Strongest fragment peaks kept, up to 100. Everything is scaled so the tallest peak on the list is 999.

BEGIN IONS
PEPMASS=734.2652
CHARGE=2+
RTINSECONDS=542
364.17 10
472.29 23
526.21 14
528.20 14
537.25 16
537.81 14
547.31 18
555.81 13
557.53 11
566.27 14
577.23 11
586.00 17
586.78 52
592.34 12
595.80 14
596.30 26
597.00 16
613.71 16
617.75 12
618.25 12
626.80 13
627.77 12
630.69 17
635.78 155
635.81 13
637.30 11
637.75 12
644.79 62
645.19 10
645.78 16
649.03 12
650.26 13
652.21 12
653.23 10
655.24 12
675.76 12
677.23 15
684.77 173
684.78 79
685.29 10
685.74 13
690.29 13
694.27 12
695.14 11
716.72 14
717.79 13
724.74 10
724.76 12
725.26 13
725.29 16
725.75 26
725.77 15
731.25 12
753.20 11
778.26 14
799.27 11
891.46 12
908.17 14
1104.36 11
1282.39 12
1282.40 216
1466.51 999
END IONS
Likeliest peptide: GKPY(+79.97)EC(+57.02)C(+57.02)EC(+57.02)GK, 0.90
Elemental formula: C55H87N16O23PS3 | Bond coverage: 5 of 10 | Order not shown by the fragments: G1-K2, P3-Y4, C7-E8, C9-K11
What each peak is:
364.17 y3
526.21 b4
652.21 b10-H2O²⁺
653.23 y5
655.24 b5
725.26 prec-H2O²⁺
725.75 prec-NH3²⁺
1104.36 b8
1282.39 y9

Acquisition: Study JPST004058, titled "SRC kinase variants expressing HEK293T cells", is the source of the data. The specimen is from Homo sapiens. The sample: strain: HEK293T; material: cell lysate; extract: TiO2 phosphopeptide enrichment. Digestion was done with trypsin.